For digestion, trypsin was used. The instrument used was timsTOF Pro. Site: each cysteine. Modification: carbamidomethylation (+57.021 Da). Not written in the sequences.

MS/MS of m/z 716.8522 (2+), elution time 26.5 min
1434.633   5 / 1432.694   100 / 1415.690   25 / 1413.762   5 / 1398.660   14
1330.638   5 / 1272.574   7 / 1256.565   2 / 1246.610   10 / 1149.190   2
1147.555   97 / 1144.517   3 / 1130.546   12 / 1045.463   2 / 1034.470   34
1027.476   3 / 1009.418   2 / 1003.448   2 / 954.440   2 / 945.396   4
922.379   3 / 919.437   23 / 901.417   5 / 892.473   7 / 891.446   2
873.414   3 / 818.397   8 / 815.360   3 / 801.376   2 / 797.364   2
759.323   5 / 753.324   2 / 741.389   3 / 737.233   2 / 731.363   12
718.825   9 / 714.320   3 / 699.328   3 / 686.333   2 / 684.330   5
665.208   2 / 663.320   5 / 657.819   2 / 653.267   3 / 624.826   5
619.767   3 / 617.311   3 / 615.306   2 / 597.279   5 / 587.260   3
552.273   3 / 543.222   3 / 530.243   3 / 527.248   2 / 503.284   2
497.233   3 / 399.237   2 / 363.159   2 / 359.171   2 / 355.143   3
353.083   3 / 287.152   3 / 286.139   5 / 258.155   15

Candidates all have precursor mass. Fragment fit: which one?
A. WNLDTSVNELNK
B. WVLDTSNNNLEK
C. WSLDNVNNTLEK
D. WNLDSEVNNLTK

WVLDTSNNNLEK, listed as B. Count of matched b and y ions: 2 for A, 9 for B, 1 for C and 1 for D.

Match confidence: very strong
Labelled peaks:
258.155: a(2)
399.237: b(3)
503.284: y(4)
615.306: b(5)
684.330: b(6)-H2O
731.363: y(6)
801.376: y(7)-NH3
818.397: y(7)
919.437: y(8)
1034.470: y(9)
1147.555: y(10)
1246.610: y(11)
1432.694: parent